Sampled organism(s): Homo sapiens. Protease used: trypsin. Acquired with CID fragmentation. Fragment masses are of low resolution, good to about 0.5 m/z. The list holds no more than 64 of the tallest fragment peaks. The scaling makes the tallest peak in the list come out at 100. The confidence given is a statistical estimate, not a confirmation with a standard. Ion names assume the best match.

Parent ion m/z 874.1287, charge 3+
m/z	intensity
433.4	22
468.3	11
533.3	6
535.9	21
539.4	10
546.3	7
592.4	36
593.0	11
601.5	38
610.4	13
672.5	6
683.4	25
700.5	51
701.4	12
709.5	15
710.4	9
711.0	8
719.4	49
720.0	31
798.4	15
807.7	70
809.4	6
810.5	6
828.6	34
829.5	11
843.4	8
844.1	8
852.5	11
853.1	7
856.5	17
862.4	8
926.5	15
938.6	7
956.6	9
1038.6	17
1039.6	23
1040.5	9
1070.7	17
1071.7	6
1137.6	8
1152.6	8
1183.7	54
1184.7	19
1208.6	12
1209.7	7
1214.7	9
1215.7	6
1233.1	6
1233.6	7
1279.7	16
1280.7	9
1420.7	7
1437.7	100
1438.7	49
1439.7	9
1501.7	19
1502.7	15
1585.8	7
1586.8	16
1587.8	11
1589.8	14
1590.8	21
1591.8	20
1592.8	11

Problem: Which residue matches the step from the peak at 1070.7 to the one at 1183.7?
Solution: The gap equals 113.0 and corresponds to leucine or isoleucine (L/I), which has a residue mass of 113.1.

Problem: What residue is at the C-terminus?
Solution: R (arginine).

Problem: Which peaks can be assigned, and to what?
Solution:
- y_4, 546.3
- y_5, 683.4
- y_6, 798.4
- y_7, 926.5
- y_8, 1039.6
- y_9, 1152.6
- y_12, 1437.7
- y_12(2+), 719.4
- b_2, 433.4
- b_4, 601.5
- b_5, 700.5
- b_6, 828.6
- b_7, 956.6
- b_8, 1070.7
- b_8(2+), 535.9
- b_9, 1183.7
- y_12-NH3, 1420.7
- b_6-H2O, 810.5
- b_7-H2O, 938.6
- b_20-H2O(2+), 1214.7
- a_5, 672.5
- b_9(2+) or y_15-H2O(3+), 592.4
- b_5 13C, 701.4
- b_6 13C, 829.5
- y_8 13C, 1040.5
- b_8 13C, 1071.7
- b_9 13C, 1184.7
- y_12 13C, 1438.7

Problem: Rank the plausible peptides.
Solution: (+304.21)-GAPAVQQNIPSTLLQDHENQR
P(correct): 99%
Competing matches: -

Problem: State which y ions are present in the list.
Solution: y4, y5, y6, y7, y8, y9 and y12.

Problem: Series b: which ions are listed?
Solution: b2, b4, b5, b6, b7, b8 and b9.